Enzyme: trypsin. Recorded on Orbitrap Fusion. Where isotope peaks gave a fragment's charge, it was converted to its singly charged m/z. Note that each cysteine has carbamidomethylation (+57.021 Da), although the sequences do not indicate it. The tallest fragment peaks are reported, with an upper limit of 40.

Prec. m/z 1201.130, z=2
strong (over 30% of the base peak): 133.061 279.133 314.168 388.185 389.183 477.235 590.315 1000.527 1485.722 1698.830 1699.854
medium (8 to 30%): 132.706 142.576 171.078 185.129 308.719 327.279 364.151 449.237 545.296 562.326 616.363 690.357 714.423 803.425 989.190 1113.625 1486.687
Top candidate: LAEYLIGGVAADDLPASEGADILK
Est. probability: 90%
Mods: none | Elemental formula: C107H173N25O37 | Intensity explained: 52% | Cleavages seen: 9 of 23 | Measured neutral mass: 2400.245 Da
Identified fragments:
477.235: b4
1000.527: y10
590.315: b5
314.168: b3
1485.722: y15
1698.830: y18
1113.625: y11
449.237: a4
364.151: internal AEY
616.363: y6
185.129: b2